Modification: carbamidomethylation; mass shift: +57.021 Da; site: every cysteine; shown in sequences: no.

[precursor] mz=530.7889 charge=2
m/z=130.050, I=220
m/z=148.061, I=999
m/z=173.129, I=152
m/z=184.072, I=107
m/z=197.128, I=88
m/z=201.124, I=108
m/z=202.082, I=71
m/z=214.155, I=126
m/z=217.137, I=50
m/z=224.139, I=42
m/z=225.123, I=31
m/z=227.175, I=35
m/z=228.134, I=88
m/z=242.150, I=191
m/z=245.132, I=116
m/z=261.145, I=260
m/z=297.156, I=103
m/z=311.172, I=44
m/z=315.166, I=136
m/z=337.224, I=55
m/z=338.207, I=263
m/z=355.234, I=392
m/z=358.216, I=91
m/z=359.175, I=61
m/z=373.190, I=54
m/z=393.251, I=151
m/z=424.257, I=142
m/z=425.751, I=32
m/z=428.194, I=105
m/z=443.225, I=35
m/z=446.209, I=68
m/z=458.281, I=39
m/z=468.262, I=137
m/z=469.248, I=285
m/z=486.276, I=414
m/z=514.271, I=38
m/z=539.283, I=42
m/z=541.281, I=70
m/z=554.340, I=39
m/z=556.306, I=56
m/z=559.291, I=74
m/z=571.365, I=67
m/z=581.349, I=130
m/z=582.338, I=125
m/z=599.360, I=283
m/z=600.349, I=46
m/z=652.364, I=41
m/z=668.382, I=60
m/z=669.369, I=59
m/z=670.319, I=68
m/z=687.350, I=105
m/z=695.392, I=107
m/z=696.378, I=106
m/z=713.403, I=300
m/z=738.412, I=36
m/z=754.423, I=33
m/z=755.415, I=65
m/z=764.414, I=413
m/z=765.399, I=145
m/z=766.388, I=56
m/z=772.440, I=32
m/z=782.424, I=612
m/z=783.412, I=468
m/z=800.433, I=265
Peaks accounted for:
- 148.061: y1 +E
- 261.145: y2 +L
- 242.150: b2 +QL
- 355.234: b3 +L
- 486.276: b4 +M
- 599.360: b5 +L
- 713.403: b6 +N
- 800.433: b7 +S
- 130.050: y1-H2O
- 224.139: b2-H2O
- 225.123: b2-NH3
- 337.224: b3-H2O
- 338.207: b3-NH3
- 468.262: b4-H2O
- 469.248: b4-NH3
- 581.349: b5-H2O
- 582.338: b5-NH3
- 695.392: b6-H2O
- 696.378: b6-NH3
- 782.424: b7-H2O
- 783.412: b7-NH3
- 214.155: a2
- 458.281: a4
- 571.365: a5
- 772.440: a7
- 173.129: internal SL-CO
- 184.072: internal NS-H2O
- 201.124: internal SL
- 202.082: internal NS
- 217.137: internal LM-CO
- 227.175: internal LL
- 228.134: internal LN
- 245.132: internal LM
- 297.156: internal LNS-H2O
- 315.166: internal LNS
- 358.216: internal LLM
- 359.175: internal MLN
- 446.209: internal MLNS
Leading candidate: QLLMLNSLE
Reliability: 0.99
Modified residues: none | Precursor mass error: -0.2 ppm | Share of listed intensity explained: 77% | Bonds covered: 7 of 8 | Species: Spodoptera frugiperda | Precursor neutral mass: 1059.563 Da | Residues the ladder does not order: Q1-L2

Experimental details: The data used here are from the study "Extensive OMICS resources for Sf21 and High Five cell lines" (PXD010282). Species listed for the study: Spodoptera frugiperda and Trichoplusia ni. Sample details: strain: High Five; material: cells; extract: tryptic peptides, high pH reversed-phase prefractionated; method: MaxQuant Andromeda peak list, HCD FTMS. Digestion protease: trypsin. Fragment m/z values are singly charged equivalents where a charge could be assigned, and as recorded otherwise.